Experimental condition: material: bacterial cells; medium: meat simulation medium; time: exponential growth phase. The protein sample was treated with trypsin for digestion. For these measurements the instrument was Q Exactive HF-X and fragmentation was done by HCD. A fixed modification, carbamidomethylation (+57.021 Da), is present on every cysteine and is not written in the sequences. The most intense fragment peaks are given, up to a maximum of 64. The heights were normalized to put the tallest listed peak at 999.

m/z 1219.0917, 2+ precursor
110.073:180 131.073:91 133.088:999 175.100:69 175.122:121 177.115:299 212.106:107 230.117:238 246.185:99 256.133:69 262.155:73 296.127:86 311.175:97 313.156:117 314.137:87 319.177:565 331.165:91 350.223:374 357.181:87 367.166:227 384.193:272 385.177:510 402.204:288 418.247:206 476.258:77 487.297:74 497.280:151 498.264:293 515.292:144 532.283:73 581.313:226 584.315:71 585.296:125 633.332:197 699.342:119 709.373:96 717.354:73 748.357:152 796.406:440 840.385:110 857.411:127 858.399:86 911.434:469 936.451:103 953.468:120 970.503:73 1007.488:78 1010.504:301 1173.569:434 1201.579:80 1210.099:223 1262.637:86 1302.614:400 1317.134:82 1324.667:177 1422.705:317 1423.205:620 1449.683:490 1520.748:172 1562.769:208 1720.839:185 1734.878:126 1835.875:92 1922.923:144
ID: QTTALSDGTLFEYVDSQYVGSR
Confidence: 90%
Modified residues: none; Theoretical neutral mass: 2436.1445 Da; Error: +10.0 ppm; Share of listed intensity explained: 58%; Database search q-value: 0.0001; Protein match: GntR family transcriptional regulator (BTBSAS_10168, A0A1D2KX73); Location: 210-231; Organism: Brochothrix thermosphacta; Observed mass: 2436.169 Da; Order not fixed by the main ion series: Q1-T2, G8-T9
Ions assigned:
y1	175.122
b2-H2O	212.106
b2	230.117
y2	262.155
b3-H2O	313.156
b3-NH3	314.137
y3	319.177
b3	331.165
b4-H2O	384.193
b4-NH3	385.177
b4	402.204
y4	418.247
a5	487.297
b5-H2O	497.280
b5-NH3	498.264
b5	515.292
y5	581.313
b6-H2O	584.315
b6-NH3	585.296
b7-H2O	699.342
y6	709.373
b7	717.354
y7	796.406
b9-H2O	857.411
b9-NH3	858.399
y8	911.434
b10-H2O	970.503
y9	1010.504
y10	1173.569
p-H2O(2+)	1210.099
y11	1302.614
y12	1449.683
y13	1562.769
y15	1720.839
y16	1835.875